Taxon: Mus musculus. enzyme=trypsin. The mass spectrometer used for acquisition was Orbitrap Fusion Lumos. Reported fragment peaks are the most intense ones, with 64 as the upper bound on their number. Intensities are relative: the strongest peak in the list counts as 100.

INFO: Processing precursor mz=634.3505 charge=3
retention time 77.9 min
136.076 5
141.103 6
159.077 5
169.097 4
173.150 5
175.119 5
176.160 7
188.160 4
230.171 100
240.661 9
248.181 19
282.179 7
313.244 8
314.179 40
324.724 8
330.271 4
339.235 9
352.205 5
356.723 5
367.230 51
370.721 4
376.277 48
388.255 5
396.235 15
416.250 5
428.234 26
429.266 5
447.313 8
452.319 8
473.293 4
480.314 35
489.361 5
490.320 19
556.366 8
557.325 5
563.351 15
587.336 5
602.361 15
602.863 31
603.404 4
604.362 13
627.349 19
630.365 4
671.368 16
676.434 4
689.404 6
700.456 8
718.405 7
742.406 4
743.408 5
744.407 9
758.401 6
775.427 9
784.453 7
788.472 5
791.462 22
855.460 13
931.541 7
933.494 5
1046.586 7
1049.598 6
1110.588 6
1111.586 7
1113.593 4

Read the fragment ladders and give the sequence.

The uncharged mass of the precursor at m/z 634.3505 (3+) is 1900.030 Da.

Starting from water plus a proton (19.018), the y series reads from the C-terminus:
y1 376.277: +357.259 = K(+229.16)
y2 490.320: +114.043 = N
y3 604.362: +114.042 = N
y4 718.405: +114.043 = N
y5 775.427: +57.022 = G
y7 933.494: +158.067 = a gap that could be A + S, or G + T
y8 1046.586: +113.092 = L/I
Remainder from the last y ion to MH+: 854.45 = residues not identified by this step

b ladder from the N-terminus, baseline proton = 1.007:
b1 367.230: +366.223 = H with the terminal +229.16
b2 480.314: +113.084 = L/I
b3 627.349: +147.035 = M(+15.99)
b5 855.460: +228.111 = a gap that could be D + L/I, or E + V, or M + P

That gives [+229.1629]-HLM[+15.9949](228.111 Da)L(158.067 Da)GNNNK[+229.1629]; these steps do not settle the rest. I and L are not distinguished.

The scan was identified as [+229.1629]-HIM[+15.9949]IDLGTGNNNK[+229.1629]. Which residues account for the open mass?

228.111 Da is ID, whose residues add up to 228.111.
158.067 Da is GT, whose residues add up to 158.069.
Calculated mass 1900.024 Da; observed 1900.030 Da.

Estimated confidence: very strong
Peak labels:
- 376.277: y(1)
- 490.320: y(2)
- 604.362: y(3)
- 718.405: y(4)
- 775.427: y(5)
- 933.494: y(7)
- 1046.586: y(8)
- 367.230: b(1)
- 480.314: b(2)
- 240.661: b(2)^2
- 627.349: b(3)
- 314.179: b(3)^2
- 370.721: b(4)^2
- 855.460: b(5)
- 428.234: b(5)^2
- 473.293: y(2)-NH3
- 587.336: y(3)-NH3
- 758.401: y(5)-NH3
- 563.351: b(3)-CH4SO
- 676.434: b(4)-CH4SO
- 791.462: b(5)-CH4SO
- 339.235: a(1)
- 452.319: a(2)
- 159.077: int GT
- 230.171: whole tag